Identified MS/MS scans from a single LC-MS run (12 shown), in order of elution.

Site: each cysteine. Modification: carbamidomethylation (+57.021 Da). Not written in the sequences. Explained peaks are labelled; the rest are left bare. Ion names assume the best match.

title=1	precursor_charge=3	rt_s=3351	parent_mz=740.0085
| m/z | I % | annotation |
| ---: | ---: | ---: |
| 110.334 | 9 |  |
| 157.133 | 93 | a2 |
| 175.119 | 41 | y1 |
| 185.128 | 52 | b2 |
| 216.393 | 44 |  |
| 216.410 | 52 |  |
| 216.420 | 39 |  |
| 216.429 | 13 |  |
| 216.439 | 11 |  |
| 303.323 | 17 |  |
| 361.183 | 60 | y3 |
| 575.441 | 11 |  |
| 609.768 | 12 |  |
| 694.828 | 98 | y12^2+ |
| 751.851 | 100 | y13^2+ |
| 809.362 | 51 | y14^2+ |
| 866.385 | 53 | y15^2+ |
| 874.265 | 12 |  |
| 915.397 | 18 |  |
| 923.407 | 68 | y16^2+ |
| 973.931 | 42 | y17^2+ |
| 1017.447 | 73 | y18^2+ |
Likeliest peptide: ALSTNNDNPQEASRPFDADR (prob. 90%)
Elemental formula: C90H140N30O36
Calculated mass: 2217.0047 Da
Measured neutral mass: 2217.004 Da
Order not shown by the fragments: A1-L2, P9-D17, A18-D19

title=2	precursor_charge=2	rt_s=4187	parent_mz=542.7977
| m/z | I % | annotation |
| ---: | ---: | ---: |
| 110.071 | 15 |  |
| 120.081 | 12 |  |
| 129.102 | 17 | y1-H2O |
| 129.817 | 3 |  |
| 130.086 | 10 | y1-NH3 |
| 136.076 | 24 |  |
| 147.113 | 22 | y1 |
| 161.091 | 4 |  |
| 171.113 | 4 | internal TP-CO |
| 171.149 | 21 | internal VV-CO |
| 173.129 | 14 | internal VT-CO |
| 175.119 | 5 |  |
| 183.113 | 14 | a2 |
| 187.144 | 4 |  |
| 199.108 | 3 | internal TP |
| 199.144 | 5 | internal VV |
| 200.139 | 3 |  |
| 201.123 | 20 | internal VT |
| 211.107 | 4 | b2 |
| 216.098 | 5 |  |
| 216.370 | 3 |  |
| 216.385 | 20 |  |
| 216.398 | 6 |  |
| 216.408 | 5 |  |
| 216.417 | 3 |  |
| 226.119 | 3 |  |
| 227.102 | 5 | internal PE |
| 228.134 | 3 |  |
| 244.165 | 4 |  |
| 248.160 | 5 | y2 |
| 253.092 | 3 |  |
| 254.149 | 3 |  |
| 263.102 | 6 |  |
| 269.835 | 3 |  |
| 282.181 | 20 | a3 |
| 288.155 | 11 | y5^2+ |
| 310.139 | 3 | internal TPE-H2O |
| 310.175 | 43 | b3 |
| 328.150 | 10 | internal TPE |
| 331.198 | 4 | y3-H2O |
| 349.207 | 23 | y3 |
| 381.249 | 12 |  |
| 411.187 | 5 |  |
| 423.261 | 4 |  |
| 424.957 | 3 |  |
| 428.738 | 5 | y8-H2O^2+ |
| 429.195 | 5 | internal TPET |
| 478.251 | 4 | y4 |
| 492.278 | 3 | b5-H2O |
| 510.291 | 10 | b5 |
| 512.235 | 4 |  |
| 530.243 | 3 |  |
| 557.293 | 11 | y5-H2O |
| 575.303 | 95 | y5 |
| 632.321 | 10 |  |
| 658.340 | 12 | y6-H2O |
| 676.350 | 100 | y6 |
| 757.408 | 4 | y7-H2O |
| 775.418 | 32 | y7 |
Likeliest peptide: [Gln->pyro-Glu]-QVVVTPETTK (prob. 99%)
Elemental formula: C48H81N11O17
Calculated mass: 1083.5812 Da
Measured neutral mass: 1083.581 Da
Order not shown by the fragments: Q1-V2

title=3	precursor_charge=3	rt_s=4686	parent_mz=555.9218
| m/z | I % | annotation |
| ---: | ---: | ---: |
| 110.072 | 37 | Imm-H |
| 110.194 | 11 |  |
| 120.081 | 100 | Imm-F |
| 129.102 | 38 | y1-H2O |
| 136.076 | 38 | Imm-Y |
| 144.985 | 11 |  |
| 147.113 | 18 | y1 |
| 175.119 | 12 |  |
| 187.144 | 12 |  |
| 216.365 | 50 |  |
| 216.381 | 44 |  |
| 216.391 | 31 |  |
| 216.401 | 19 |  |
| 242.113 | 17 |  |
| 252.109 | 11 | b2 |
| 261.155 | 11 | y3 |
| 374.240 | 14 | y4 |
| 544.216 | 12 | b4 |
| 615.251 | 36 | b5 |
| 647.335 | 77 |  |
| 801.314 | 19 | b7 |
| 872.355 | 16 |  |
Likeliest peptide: HNEYAADEFGSALGGK (prob. 90%)
Elemental formula: C72H104N20O26
Calculated mass: 1664.7431 Da
Measured neutral mass: 1664.744 Da
Order not shown by the fragments: H1-N2, E3-Y4, A6-D7, E8-A12

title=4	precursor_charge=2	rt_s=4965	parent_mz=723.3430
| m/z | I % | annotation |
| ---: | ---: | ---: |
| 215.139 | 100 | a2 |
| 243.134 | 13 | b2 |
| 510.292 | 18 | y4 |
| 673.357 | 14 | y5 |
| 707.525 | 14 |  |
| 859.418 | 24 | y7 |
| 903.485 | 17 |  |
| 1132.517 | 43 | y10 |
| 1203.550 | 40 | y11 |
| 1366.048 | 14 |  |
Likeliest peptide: ELAGTDDAYSLYK (prob. 90%)
Elemental formula: C64H96N14O24
Calculated mass: 1444.6722 Da
Measured neutral mass: 1444.671 Da
Order not shown by the fragments: E1-L2, G4-D6, D7-A8, S10-K13

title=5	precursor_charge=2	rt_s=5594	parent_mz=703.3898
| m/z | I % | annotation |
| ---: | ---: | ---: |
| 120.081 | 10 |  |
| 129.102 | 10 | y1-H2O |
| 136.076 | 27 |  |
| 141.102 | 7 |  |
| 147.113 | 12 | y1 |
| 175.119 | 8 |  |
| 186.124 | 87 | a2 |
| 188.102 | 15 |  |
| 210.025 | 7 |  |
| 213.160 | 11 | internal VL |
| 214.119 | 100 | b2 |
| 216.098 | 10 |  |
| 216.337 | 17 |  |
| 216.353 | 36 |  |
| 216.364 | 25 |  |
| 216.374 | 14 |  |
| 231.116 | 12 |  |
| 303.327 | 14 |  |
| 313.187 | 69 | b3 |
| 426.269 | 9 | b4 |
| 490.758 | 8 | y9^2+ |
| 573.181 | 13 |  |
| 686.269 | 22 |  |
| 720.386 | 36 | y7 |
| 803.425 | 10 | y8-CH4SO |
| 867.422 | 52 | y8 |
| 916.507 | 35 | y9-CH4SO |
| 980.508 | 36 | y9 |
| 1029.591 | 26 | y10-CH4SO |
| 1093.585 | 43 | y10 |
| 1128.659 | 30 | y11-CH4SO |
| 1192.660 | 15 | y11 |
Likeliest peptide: NVVLIM[Oxidation]TSNLGTK (prob. 99%)
Elemental formula: C60H108N16O20S
Calculated mass: 1404.7647 Da
Measured neutral mass: 1404.765 Da
Order not shown by the fragments: N1-V2, T7-T12

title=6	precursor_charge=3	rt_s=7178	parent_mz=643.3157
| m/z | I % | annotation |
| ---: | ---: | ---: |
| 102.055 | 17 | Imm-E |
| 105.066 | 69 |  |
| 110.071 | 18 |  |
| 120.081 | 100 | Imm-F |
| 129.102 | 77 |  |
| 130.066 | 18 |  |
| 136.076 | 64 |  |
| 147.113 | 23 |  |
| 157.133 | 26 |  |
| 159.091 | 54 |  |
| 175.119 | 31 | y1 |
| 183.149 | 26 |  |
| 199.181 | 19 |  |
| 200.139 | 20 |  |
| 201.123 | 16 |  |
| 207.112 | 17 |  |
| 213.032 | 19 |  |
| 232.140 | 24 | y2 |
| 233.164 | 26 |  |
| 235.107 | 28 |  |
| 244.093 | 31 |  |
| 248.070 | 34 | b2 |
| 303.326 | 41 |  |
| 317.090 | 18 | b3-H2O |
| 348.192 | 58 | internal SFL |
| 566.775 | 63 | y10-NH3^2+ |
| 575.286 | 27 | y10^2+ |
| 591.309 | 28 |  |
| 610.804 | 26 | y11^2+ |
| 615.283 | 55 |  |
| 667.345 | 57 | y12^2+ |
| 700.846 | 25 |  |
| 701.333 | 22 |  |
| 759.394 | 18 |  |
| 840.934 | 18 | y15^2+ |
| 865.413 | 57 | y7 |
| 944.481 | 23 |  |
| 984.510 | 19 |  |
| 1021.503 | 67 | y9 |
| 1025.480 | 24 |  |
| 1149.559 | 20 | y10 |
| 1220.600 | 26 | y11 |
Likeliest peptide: SCSFLLAQGVNFDKEGR (prob. 99%)
Elemental formula: C83H130N24O27S
Calculated mass: 1926.9258 Da
Measured neutral mass: 1926.925 Da
Order not shown by the fragments: S1-C2, S3-L5, G9-V10, N11-E15

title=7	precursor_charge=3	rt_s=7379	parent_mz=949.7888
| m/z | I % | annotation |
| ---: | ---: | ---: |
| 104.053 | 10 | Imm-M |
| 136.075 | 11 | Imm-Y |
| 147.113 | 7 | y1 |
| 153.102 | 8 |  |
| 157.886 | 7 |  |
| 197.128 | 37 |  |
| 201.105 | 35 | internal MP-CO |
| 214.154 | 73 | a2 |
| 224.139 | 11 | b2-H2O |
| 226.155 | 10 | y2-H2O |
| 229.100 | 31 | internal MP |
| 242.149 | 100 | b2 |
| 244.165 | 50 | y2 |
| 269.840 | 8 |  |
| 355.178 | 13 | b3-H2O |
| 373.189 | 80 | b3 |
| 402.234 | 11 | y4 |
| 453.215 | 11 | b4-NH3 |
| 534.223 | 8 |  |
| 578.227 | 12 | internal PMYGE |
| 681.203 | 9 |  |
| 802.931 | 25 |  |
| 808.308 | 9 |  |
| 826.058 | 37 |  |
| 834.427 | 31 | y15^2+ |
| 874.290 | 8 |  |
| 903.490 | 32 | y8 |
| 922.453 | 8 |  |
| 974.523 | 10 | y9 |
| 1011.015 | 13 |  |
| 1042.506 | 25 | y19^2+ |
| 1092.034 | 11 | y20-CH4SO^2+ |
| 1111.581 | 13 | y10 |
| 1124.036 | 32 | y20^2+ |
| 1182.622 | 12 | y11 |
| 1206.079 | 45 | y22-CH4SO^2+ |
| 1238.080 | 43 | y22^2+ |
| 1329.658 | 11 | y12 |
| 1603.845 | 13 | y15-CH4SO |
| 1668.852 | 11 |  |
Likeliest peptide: QLMPMYGETEPQLM[Oxidation]AHAPQYISAPK (prob. 99%)
Elemental formula: C126H195N31O38S3
Calculated mass: 2846.3441 Da
Measured neutral mass: 2846.345 Da
Order not shown by the fragments: Q1-L2, P4-M5, G7-E10, P11-L13, P18-I21, S22-A23

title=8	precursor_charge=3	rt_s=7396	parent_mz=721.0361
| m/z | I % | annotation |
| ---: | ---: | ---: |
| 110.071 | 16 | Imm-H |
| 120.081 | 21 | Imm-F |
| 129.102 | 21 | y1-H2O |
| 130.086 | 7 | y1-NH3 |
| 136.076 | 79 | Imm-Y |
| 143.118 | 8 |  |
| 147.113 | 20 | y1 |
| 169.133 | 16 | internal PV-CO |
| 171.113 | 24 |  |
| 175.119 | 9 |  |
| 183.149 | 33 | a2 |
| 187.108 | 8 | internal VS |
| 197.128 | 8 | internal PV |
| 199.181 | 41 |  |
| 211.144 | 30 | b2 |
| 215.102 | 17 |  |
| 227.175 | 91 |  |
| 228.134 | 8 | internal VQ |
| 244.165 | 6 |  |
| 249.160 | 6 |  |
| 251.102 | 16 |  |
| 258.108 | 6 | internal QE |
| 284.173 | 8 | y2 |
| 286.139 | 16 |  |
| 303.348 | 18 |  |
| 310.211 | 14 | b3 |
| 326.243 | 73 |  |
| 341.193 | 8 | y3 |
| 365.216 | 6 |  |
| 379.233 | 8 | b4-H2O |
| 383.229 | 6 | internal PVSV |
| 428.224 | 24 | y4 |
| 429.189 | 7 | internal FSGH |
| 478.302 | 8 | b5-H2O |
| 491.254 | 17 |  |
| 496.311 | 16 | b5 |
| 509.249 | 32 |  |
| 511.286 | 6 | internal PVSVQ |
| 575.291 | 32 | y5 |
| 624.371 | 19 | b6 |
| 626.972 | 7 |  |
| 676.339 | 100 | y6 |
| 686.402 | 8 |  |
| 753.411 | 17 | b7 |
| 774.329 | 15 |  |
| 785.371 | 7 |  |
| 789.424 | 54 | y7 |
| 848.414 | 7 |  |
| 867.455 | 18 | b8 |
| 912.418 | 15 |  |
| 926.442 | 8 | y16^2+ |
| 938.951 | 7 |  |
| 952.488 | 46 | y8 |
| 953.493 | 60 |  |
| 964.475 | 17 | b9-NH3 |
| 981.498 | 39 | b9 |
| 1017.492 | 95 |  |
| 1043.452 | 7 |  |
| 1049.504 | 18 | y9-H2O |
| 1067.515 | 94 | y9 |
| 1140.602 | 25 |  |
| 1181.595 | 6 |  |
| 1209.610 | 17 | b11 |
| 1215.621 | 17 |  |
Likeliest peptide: LPVSVQENNIDYLTFSGHK (prob. 85%); PLVSVQENNIDYLTFSGHK (prob. 15%)
The peaks leave doubt about the order of one residue pair.
Elemental formula: C97H149N25O31
Calculated mass: 2160.0851 Da
Measured neutral mass: 2160.086 Da
Order not shown by the fragments: L1-P2, S4-V5

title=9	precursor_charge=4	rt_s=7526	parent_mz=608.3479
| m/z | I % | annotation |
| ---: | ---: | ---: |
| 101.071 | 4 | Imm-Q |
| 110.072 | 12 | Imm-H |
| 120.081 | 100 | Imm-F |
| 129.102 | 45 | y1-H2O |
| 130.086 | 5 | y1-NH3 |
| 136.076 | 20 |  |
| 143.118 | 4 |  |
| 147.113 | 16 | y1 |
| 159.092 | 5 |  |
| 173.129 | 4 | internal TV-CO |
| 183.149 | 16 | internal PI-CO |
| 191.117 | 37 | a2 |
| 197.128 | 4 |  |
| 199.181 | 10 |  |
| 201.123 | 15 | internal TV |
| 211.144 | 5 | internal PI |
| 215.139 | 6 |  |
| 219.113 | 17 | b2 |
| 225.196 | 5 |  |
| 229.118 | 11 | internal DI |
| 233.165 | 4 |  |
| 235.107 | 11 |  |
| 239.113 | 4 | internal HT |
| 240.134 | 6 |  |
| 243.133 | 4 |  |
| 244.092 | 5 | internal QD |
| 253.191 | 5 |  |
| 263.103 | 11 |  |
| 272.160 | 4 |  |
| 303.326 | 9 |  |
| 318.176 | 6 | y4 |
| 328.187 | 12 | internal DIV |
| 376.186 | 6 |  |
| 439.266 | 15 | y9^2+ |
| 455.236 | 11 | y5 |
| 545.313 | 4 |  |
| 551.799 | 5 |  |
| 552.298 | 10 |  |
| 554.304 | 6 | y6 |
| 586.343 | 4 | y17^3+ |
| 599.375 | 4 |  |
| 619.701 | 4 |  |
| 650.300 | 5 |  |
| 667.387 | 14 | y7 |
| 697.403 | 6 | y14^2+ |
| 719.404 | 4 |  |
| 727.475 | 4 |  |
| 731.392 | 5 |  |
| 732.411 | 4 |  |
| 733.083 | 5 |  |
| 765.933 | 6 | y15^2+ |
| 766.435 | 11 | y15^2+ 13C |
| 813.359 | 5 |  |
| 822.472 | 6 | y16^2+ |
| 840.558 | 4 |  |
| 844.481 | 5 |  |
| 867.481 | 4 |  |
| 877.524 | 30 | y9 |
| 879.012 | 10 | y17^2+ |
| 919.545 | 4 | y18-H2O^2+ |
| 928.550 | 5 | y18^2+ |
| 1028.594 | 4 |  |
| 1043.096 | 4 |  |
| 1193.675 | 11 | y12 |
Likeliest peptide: FAQDIVLLHTVGMKPIIVHGGGK (prob. 99%)
Elemental formula: C112H184N30O28S
Calculated mass: 2429.3617 Da
Measured neutral mass: 2429.362 Da
Order not shown by the fragments: F1-A2, Q3-I5, T10-V11, G12-K14, P15-I16

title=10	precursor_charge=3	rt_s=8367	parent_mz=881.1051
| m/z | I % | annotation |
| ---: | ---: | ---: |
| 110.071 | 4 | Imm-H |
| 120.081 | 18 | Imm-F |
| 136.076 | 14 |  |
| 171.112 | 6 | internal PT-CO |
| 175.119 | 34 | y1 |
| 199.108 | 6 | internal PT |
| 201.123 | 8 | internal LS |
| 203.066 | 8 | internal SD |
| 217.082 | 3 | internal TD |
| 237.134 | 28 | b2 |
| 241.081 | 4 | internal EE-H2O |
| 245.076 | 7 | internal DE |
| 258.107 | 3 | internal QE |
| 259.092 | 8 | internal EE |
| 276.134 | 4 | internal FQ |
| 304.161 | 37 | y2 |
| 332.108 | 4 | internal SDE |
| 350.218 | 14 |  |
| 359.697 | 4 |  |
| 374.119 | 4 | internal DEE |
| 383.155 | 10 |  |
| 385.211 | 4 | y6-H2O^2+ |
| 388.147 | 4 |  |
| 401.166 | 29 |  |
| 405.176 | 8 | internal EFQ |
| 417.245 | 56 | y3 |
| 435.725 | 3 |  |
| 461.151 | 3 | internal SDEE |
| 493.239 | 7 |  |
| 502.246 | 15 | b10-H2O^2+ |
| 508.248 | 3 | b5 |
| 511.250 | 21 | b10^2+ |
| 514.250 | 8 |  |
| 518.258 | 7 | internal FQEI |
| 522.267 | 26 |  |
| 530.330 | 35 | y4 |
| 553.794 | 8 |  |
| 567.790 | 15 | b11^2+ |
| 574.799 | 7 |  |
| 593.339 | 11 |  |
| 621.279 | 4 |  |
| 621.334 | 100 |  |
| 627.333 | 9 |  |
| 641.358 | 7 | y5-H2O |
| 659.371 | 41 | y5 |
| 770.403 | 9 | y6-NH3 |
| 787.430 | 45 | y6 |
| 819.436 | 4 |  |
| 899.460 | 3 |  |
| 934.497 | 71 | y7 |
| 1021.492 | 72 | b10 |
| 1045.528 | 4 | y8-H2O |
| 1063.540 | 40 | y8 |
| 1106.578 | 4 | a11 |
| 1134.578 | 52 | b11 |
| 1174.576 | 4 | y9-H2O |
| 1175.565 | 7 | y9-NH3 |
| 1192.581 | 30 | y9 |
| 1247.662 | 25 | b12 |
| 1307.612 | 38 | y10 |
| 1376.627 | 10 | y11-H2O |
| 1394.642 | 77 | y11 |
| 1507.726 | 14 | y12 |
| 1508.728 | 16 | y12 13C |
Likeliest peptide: VHVGDVPTTDLLSDEEFQEIIER (prob. 99%)
Elemental formula: C115H181N29O42
Calculated mass: 2640.2919 Da
Measured neutral mass: 2640.293 Da
Order not shown by the fragments: V1-H2, V3-D5, V6-D10

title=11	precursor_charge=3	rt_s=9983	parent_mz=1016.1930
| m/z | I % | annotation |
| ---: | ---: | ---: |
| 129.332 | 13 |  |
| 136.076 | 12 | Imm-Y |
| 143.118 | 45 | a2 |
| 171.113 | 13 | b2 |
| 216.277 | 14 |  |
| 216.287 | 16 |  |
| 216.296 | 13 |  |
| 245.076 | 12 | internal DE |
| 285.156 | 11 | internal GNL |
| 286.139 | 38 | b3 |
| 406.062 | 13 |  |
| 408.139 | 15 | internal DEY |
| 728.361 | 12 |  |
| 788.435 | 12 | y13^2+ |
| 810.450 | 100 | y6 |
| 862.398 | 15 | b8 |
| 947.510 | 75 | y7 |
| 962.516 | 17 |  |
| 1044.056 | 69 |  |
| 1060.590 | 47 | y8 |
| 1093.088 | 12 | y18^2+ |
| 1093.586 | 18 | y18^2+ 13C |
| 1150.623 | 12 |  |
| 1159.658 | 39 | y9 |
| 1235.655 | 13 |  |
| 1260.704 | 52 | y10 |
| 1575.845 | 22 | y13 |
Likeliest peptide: AVDEYGNLVYSFIDTVTVLHPYYVIR (prob. 90%)
Elemental formula: C144H212N32O41
Calculated mass: 3045.5488 Da
Measured neutral mass: 3045.557 Da
Order not shown by the fragments: A1-V2, E4-L8, V9-I13, D14-V16, P21-R26

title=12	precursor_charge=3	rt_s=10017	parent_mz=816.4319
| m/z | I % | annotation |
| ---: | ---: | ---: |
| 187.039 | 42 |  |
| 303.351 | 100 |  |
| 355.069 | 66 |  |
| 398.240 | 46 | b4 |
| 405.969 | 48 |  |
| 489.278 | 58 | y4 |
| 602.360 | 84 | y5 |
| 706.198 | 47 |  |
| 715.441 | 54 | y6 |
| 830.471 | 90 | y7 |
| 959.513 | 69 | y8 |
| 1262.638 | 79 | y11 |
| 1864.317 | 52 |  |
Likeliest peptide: LGLNIPDYVTVMTAEDIINTVR (prob. 90%)
Elemental formula: C108H179N27O35S
Calculated mass: 2446.2778 Da
Measured neutral mass: 2446.274 Da
Order not shown by the fragments: L1-N4, I5-V11, M12-A14, N19-R22

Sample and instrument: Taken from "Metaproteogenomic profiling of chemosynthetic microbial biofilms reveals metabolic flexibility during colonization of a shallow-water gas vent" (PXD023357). Experimental condition: organism: microbial mat metagenome (Epsilon- and Gammaproteobacteria); material: filamentous microbial biofilm; setting: shallow-water marine gas vent, about 3 m depth; extract: total protein, Laemmli buffer and urea, in-gel trypsin digest; method: label-free nanoLC-MS/MS, C18, Q Exactive HF, data-dependent acquisition. The sample was digested using trypsin.